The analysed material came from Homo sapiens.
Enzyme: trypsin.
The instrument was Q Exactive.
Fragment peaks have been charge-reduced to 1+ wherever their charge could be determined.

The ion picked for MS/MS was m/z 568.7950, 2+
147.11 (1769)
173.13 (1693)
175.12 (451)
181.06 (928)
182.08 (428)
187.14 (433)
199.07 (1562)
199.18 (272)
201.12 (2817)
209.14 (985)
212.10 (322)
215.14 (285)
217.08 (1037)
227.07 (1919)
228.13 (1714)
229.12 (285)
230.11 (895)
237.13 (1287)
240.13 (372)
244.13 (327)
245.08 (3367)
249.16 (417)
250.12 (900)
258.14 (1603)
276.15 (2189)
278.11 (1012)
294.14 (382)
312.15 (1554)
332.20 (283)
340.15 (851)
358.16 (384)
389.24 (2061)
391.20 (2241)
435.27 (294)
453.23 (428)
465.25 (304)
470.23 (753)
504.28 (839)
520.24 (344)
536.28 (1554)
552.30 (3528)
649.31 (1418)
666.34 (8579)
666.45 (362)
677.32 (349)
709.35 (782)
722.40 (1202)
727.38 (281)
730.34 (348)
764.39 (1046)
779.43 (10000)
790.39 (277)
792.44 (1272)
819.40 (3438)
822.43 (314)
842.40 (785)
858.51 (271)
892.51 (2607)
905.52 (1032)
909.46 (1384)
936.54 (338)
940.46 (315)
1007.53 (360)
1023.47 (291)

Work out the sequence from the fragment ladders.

The precursor at m/z 568.7950, charge 2+, has a neutral mass of 1135.575 Da.

We read the y series from the C-terminus, starting from water plus a proton (19.018):
y1 147.11: +128.09 = K
y2 276.15: +129.04 = E
y3 389.24: +113.09 = L/I
y4 552.30: +163.06 = Y
y5 666.34: +114.04 = N
y6 779.43: +113.09 = L/I
y7 892.51: +113.08 = L/I
y8 1007.53: +115.02 = D
From the last y ion up to MH+: 129.05 = E

The b-ion series, read from the N-terminus, with a start of 1.007 (one proton):
b2 245.08: +244.07 = perhaps D + E, or M(+15.99) + P (order unknown)
b3 358.16: +113.08 = L/I

Assigned peptide EDILNYLEK, theoretical mass 1135.576 Da. Telling L from I takes more than these masses.

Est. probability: 0.99
Explained peaks: 147.11 [y1], 201.12 [int(DI-CO)], 217.08 [a2], 227.07 [b2-H2O], 228.13 [int(LN)], 229.12 [int(DI)], 245.08 [b2], 250.12 [int(NY-CO)], 258.14 [y2-H2O], 276.15 [y2], 278.11 [int(NY)], 340.15 [b3-H2O], 358.16 [b3], 389.24 [y3], 391.20 [int(LNY)], 453.23 [b4-H2O], 504.28 [int(ILNY)], 552.30 [y4], 649.31 [y5-NH3], 666.34 [y5], 730.34 [b6-H2O], 779.43 [y6], 892.51 [y7], 1007.53 [y8]